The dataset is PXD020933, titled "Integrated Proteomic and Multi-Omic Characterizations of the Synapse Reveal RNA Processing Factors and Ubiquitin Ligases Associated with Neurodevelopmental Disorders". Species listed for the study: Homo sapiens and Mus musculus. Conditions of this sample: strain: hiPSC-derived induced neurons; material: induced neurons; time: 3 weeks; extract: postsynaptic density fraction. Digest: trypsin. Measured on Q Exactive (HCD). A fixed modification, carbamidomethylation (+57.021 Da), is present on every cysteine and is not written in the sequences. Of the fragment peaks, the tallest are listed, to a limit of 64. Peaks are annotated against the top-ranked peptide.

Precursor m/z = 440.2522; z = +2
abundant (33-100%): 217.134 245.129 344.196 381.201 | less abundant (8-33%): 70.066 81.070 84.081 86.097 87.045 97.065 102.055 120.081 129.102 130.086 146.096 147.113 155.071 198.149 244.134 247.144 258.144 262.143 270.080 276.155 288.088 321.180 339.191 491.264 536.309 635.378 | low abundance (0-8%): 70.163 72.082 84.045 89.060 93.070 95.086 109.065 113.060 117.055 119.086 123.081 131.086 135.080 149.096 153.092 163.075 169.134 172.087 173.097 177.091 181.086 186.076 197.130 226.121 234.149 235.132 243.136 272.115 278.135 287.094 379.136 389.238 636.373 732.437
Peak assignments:
147.113 → y1
276.155 → y2
389.238 → y3
536.309 → y4
635.378 → y5
245.129 → b2
344.196 → b3
491.264 → b4
129.102 → y1-H2O
130.086 → y1-NH3
258.144 → y2-H2O
146.096 → a1
217.134 → a2
72.082 → imm. V
84.045 → imm. E-H2O
84.081 → imm. K-NH3
86.097 → imm. L/I
102.055 → imm. E
120.081 → imm. F
Proposed sequence: (+26)-FAVFIEK
ID confidence: probable
PTMs: an acetaldehyde adduct on the N-terminus; Calculated mass: 878.4902 Da; Precursor mass error: -0.4 ppm; Backbone bonds with an ion: 5 of 6; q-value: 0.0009; Observed mass: 878.490 Da